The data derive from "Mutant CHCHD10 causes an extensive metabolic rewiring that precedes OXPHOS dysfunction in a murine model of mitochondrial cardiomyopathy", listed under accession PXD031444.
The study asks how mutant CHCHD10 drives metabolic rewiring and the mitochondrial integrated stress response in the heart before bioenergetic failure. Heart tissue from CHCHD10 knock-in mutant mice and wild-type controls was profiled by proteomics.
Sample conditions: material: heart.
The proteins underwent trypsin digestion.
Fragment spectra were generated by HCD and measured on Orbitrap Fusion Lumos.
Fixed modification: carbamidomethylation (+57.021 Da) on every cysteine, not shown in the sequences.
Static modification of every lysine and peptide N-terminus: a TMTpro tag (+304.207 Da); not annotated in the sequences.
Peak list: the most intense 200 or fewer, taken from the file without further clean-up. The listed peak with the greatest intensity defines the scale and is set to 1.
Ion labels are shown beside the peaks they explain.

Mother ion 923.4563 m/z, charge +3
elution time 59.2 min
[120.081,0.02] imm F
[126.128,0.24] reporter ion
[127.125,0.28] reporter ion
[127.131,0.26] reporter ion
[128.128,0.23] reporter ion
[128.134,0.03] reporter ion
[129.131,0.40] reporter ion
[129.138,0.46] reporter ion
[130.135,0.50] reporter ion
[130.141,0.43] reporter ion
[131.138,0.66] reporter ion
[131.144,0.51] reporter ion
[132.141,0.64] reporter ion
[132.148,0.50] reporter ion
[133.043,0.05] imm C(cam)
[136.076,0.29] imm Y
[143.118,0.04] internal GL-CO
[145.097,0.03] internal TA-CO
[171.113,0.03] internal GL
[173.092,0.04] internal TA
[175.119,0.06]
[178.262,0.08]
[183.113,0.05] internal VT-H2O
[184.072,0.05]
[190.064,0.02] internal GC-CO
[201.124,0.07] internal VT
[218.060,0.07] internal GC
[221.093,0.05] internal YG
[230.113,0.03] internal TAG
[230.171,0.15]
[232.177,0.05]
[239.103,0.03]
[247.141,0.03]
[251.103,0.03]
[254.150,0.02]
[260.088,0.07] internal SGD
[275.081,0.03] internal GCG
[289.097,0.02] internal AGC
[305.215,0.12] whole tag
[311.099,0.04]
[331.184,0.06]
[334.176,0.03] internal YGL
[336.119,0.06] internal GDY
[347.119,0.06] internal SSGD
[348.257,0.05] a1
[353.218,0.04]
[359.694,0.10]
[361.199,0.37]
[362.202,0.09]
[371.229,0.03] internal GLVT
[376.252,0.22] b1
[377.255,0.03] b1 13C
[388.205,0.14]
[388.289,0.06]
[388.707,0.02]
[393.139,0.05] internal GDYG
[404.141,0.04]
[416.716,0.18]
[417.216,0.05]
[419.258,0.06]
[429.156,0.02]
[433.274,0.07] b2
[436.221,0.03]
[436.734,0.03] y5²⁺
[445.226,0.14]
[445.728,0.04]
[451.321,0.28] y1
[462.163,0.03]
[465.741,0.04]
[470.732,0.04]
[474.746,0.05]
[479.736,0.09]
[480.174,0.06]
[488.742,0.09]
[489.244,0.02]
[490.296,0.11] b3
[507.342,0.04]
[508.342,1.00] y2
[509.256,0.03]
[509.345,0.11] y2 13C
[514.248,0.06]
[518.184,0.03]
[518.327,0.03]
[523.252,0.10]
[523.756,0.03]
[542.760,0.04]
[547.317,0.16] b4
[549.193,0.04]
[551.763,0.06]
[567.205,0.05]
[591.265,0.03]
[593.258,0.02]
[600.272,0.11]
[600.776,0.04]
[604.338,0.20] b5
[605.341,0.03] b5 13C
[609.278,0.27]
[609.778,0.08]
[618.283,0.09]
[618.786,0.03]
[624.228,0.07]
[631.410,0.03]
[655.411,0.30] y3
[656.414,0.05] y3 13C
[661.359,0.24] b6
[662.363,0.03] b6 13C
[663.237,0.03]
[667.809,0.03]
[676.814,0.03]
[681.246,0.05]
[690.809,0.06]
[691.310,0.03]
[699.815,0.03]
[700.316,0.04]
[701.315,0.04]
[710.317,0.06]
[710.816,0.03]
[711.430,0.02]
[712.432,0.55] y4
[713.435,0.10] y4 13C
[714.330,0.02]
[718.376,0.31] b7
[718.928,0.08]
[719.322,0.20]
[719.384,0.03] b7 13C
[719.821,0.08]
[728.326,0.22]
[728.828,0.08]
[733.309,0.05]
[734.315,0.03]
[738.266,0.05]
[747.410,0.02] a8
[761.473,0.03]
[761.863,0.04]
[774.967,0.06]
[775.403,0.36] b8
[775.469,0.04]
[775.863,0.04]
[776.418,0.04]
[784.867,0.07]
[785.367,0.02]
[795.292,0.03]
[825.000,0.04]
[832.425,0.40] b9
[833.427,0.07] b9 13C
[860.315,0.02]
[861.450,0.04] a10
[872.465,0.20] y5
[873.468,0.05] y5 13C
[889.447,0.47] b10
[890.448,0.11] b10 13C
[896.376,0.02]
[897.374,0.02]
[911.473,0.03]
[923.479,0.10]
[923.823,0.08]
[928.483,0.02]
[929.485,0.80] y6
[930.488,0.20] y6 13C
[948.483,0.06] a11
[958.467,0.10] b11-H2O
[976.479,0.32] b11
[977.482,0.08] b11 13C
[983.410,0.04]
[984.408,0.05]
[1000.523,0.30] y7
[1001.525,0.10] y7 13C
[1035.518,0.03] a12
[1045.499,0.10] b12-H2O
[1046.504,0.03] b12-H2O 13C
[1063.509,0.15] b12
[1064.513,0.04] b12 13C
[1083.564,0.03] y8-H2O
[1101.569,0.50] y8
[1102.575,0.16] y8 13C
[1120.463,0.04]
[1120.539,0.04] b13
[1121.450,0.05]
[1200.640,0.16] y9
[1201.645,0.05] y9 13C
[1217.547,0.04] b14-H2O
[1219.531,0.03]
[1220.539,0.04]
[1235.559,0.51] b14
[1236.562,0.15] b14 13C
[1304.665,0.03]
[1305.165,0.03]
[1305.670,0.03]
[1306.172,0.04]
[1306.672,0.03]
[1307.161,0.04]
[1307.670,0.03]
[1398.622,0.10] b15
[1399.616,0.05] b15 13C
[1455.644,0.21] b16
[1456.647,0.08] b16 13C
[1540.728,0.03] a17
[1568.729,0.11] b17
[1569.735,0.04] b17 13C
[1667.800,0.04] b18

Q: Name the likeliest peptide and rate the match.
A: AGGGGGGGGGSSGDYGLVTAGCGFGK [firm]
Looks chimeric with: NVLKEENIVHSYPCDWR/3 at m/z 923.16, with y1 175.119, y2 361.199, b2 518.327, b3 631.410, y5 733.309, y6 896.376, y7 983.410, y8 1120.463, y9 1219.531